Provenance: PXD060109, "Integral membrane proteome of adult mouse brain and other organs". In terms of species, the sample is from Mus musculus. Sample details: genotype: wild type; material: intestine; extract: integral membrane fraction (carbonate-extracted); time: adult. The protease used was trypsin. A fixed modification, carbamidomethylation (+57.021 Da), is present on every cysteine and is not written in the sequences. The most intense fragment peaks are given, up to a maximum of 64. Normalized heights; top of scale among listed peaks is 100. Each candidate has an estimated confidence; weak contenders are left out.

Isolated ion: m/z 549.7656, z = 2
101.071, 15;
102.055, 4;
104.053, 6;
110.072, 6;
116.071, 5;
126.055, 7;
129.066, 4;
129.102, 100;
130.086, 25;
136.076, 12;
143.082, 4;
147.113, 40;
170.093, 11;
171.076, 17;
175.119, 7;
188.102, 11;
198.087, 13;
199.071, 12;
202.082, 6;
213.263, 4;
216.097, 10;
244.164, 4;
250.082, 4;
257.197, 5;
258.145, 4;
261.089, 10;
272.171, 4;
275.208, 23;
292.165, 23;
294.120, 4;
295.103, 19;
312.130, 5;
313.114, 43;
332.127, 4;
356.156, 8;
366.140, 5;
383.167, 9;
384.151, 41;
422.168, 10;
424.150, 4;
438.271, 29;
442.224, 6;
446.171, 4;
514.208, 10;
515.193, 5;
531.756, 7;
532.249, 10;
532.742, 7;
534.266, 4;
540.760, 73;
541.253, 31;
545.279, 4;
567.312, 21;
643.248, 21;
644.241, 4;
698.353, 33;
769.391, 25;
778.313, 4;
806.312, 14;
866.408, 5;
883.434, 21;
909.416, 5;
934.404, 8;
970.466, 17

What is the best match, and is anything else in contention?
QSNAMEYKK, 0.99

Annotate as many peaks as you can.
101.071 (a1) | 102.055 (imm(E)) | 104.053 (imm(M)) | 129.102 (y1-H2O) | 130.086 (y1-NH3) | 136.076 (imm(Y)) | 147.113 (y1) | 188.102 (a2) | 198.087 (b2-H2O) | 199.071 (b2-NH3) | 202.082 (int SN) | 216.097 (b2) | 257.197 (y2-H2O) | 261.089 (int ME) | 275.208 (y2) | 292.165 (int YK) | 312.130 (b3-H2O) | 313.114 (b3-NH3) | 332.127 (int AME) | 383.167 (b4-H2O) | 384.151 (b4-NH3) | 424.150 (int MEY) | 438.271 (y3) | 442.224 (y7++) | 446.171 (int NAME) | 514.208 (b5-H2O) | 515.193 (b5-NH3) | 540.760 (precursor-H2O++) | 541.253 (precursor-NH3++) | 567.312 (y4) | 643.248 (b6-H2O) | 698.353 (y5) | 769.391 (y6) | 806.312 (b7-H2O) | 866.408 (y7-NH3) | 883.434 (y7) | 934.404 (b8-H2O) | 970.466 (y8)

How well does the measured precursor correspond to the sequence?
Error -0.8 ppm vs. calculated m/z 549.7660.

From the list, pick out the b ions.
b2.

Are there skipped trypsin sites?
The number of missed sites is 1: after K8.